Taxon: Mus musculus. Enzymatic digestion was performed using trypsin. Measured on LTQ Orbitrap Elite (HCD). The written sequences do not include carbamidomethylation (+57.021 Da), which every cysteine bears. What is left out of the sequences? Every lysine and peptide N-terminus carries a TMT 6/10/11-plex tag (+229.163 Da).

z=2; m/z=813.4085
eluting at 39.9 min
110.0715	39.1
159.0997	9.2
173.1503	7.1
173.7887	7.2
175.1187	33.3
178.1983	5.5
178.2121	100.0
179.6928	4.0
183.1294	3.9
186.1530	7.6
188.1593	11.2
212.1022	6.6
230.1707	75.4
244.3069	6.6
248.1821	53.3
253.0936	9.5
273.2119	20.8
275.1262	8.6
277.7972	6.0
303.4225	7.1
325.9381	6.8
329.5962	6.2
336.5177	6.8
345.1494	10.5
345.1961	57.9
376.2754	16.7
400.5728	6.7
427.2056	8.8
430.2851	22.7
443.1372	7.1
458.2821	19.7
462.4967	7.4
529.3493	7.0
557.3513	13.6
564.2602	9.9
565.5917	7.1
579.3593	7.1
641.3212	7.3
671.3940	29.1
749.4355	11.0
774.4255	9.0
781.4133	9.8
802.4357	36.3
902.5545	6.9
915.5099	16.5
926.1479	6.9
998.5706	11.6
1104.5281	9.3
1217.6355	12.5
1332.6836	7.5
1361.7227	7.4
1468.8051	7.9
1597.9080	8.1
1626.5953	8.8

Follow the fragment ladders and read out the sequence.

A precursor at m/z 813.4085 with charge 2+ means a neutral mass of 1624.802 Da.

For the y series, read from the C-terminus and start from water plus a proton (19.018):
y1 175.1187: +156.1009 = R
y3 427.2056: +252.0869 = possibly D + H (order not shown)
y4 564.2602: +137.0546 = H
Mass difference, last y ion to MH+: 1061.55 = an unread stretch

b ions read from the N-terminal end; the starting point is a proton (1.007):
b1 345.1961: +344.1888 = D with the terminal +229.16
b2 458.2821: +113.0860 = L/I
b3 557.3513: +99.0692 = V
b4 671.3940: +114.0427 = N
b5 802.4357: +131.0417 = M
b6 915.5099: +113.0742 = L/I

Between the cleavages of b 915.5099 and y 564.2602, by the precursor mass: 147.05 = M(+15.99)

The steps fix DLVNMLM[Oxidation]H{252.0869}R, where a mass stands for residues that they leave open. L stands for leucine or isoleucine, which have the same mass.

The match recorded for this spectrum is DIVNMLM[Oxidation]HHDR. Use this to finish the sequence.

HD weighs 252.086, for the gap of 252.0869.
Peptide mass: 1624.802 Da (calculated).

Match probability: 0.99
Peak assignments:
  175.1187 y1
  427.2056 y3
  564.2602 y4
  641.3212 y10++
  345.1961 b1
  458.2821 b2
  557.3513 b3
  671.3940 b4
  802.4357 b5
  915.5099 b6
  430.2851 a2
  529.3493 a3
  781.4133 parent-CH4SO++
  110.0715 imm. H
  230.1707 cleaved tag